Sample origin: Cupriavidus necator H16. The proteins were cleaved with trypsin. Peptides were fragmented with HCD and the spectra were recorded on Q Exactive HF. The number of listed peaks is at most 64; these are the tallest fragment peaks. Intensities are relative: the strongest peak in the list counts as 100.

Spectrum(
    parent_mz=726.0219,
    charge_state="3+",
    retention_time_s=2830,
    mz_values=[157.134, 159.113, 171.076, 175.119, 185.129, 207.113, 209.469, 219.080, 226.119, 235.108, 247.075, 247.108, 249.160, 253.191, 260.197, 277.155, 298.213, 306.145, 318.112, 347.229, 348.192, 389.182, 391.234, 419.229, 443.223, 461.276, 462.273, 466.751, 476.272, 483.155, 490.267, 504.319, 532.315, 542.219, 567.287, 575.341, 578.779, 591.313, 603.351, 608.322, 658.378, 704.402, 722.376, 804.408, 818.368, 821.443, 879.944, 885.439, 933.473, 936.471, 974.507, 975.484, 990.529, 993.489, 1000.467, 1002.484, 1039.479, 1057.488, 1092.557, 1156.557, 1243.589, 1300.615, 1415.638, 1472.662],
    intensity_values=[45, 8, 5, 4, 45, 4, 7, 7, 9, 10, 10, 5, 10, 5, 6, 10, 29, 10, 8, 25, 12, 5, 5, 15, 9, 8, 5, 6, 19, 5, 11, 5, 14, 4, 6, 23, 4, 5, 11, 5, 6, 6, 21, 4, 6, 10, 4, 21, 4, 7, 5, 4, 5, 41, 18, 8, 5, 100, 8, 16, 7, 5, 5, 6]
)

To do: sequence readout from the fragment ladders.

For the precursor at m/z 726.0219 in charge state 3+, the neutral mass is 2175.044 Da.

y series from the C-terminal end, starting value H2O + H+ (19.018):
y2 260.197: +241.179 = perhaps K + L/I (order unknown)
y3 347.229: +87.032 = S
y4 476.272: +129.043 = E
y5 575.341: +99.069 = V
y6 722.376: +147.035 = M(+15.99)
y7 885.439: +163.063 = Y
y8 1000.467: +115.028 = D
y9 1057.488: +57.021 = G
y10 1156.557: +99.069 = V
y11 1243.589: +87.032 = S
y12 1300.615: +57.026 = G
y13 1415.638: +115.023 = tentatively D
y14 1472.662: +57.024 = G
Whole peptide (MH+) minus the last y ion: 703.39 = a gap, not read here

With a proton (1.007) as the starting point, the b ladder from the N-terminus reads:
b2 185.129: +184.122 = perhaps A + L/I (order unknown)
b3 298.213: +113.084 = L/I
b4 461.276: +163.063 = Y
b5 532.315: +71.039 = A
b6 603.351: +71.036 = A
b7 704.402: +101.051 = T
b 933.473: +229.071 = perhaps D + N (order unknown)

What the steps support is <gap 184.122>LYAATG<gap 115.023>GSVGDYM(ox)VES<gap 241.179>; they leave the rest open. L = Leu or Ile.

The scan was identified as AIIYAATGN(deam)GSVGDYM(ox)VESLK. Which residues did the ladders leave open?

Gap 184.122 -> AI (184.121)
Gap 115.023 -> N(deam) (115.027)
Gap 241.179 -> LK (241.179)
Its calculated mass is 2175.041 Da, and the precursor gives 2175.044.

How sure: 98%
Annotated peaks: {"a2": 157.134, "b2": 185.129, "internal YA-CO": 207.113, "internal YA": 235.108, "internal IY-CO": 249.160, "y2": 260.197, "internal IY": 277.155, "b3": 298.213, "internal YAA": 306.145, "y3": 347.229, "internal IYA": 348.192, "internal IYAA": 419.229, "y7++": 443.223, "b4": 461.276, "y4": 476.272, "internal GDYM(ox)": 483.155, "a5": 504.319, "b5": 532.315, "y5": 575.341, "y10++": 578.779, "b6": 603.351, "y6-CH4SO": 658.378, "b7": 704.402, "y6": 722.376, "y7-CH4SO": 821.443, "y7": 885.439, "b10": 933.473, "y8-CH4SO": 936.471, "y9-CH4SO": 993.489, "y8": 1000.467, "b11-H2O": 1002.484, "y9-H2O": 1039.479, "y9": 1057.488, "y10-CH4SO": 1092.557, "y10": 1156.557, "y11": 1243.589, "y12": 1300.615, "y13": 1415.638, "y14": 1472.662}